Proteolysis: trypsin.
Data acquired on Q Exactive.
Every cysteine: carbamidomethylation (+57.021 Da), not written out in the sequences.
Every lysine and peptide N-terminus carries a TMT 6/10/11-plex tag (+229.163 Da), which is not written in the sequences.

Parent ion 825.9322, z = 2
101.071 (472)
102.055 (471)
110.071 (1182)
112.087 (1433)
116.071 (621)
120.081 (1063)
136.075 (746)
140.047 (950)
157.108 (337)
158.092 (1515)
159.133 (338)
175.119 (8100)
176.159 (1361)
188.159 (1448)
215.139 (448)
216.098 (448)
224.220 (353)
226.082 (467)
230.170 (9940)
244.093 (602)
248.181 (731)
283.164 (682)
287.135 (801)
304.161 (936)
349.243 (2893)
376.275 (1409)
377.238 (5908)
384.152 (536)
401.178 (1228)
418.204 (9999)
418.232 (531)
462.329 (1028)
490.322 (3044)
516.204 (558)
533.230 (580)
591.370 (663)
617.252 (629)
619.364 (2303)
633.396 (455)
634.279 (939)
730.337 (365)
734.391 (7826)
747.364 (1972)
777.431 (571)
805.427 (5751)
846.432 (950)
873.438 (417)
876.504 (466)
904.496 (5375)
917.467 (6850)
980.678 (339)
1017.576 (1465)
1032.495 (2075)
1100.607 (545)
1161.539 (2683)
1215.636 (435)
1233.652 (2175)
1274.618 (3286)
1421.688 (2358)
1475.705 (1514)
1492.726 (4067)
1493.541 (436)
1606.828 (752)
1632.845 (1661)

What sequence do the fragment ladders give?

The precursor has m/z 825.9322 and charge 2+, which gives a neutral mass of 1649.850 Da.

y ions, from the C-terminus, starting at water plus a proton (19.018):
y1 175.119: +156.101 = R
y2 304.161: +129.042 = E
y3 418.204: +114.043 = N
y4 533.230: +115.026 = D
y5 634.279: +101.049 = T
y6 747.364: +113.085 = L/I
y7 846.432: +99.068 = V
y8 917.467: +71.035 = A
y9 1032.495: +115.028 = D
y10 1161.539: +129.044 = E
y11 1274.618: +113.079 = L/I
From the end of the y ladder to the whole peptide (MH+): 376.24 = F with the terminal +229.16

b series | from N-terminus | start H+ (1.007):
b1 377.238: +376.231 = F with the terminal +229.16
b2 490.322: +113.084 = L/I
b3 619.364: +129.042 = E
b4 734.391: +115.027 = D
b5 805.427: +71.036 = A
b6 904.496: +99.069 = V
b7 1017.576: +113.080 = L/I
b9 1233.652: +216.076 = a mass that would fit D + T, or E + S
From: last b ion; to: whole peptide (MH+ - H2O); difference: 399.19 = a gap of unknown composition

The peptide in the match is FLEDAVLTDNER, at 1649.846 Da by calculation. The mass differences alone cannot distinguish L from I.

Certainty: 99%
Annotated peaks:
* 175.119 = y1
* 304.161 = y2
* 418.204 = y3
* 533.230 = y4
* 634.279 = y5
* 747.364 = y6
* 846.432 = y7
* 917.467 = y8
* 1032.495 = y9
* 1161.539 = y10
* 1274.618 = y11
* 377.238 = b1
* 490.322 = b2
* 619.364 = b3
* 734.391 = b4
* 805.427 = b5
* 904.496 = b6
* 1017.576 = b7
* 1233.652 = b9
* 157.108 = y1-H2O
* 158.092 = y1-NH3
* 287.135 = y2-NH3
* 401.178 = y3-NH3
* 516.204 = y4-NH3
* 617.252 = y5-NH3
* 730.337 = y6-NH3
* 1100.607 = b8-H2O
* 1215.636 = b9-H2O
* 349.243 = a1
* 462.329 = a2
* 591.370 = a3
* 777.431 = a5
* 876.504 = a6
* 215.139 = int LT
* 216.098 = int NE-CO
* 226.082 = int NE-H2O
* 244.093 = int NE
* 102.055 = imm. E
* 112.087 = imm. R-NH3
* 120.081 = imm. F
* 230.170 = intact tag